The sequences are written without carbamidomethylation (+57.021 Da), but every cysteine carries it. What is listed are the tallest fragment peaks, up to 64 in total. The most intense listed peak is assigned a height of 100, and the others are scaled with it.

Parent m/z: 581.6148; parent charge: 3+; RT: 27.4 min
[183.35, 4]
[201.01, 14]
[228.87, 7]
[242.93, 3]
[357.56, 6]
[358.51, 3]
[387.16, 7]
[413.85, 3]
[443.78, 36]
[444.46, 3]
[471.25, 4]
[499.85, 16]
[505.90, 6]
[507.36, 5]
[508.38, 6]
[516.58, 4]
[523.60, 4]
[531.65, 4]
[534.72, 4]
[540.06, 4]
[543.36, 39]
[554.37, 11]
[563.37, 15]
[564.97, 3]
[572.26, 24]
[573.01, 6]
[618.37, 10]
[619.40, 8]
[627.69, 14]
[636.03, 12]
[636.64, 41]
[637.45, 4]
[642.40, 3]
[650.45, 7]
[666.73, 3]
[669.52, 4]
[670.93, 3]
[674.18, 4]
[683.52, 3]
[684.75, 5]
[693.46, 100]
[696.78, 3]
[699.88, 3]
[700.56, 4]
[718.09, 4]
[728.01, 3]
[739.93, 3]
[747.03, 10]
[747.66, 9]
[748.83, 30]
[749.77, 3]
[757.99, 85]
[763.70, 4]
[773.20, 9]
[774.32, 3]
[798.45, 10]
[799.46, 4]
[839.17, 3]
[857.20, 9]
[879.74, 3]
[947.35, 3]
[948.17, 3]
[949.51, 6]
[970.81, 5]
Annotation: 636.03 [y5] | 773.20 [y6] | 443.78 [y7++] | 572.26 [y9++] | 636.64 [y10++] | 693.46 [y11++] | 757.99 [y12++] | 543.36 [y13+++] | 228.87 [b2] | 857.20 [b7] | 554.37 [b9++] | 798.45 [b13++] | 563.37 [y9-H2O++] | 627.69 [y10-H2O++] | 748.83 [y12-H2O++] | 201.01 [a2] | 774.32 [y6 isotope]
Peptide: DLELEKELHEEACK, 0.99
Chemical formula: C73H119N19O28S; Bond coverage: 9 of 13; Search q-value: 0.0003; Protein match: Fumarate hydratase class I (Amuc_2144, B2UPS4); Residues: 269-282; Protein's organism: Akkermansia muciniphila; Neutral mass: 1741.823 Da

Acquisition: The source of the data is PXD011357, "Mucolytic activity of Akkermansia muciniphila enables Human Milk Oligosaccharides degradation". Taxon: Akkermansia muciniphila ATCC BAA-835. Recorded for this sample: strain: Muc T (ATCC BAA-835); material: cells; genotype: wild type; medium: basal medium with 0.5% purified mucin; time: 15 h. Digestion: trypsin. Fragment spectra were generated by CID and measured on LTQ Orbitrap. Fragments were measured at unit resolution, so match them within 0.5 m/z.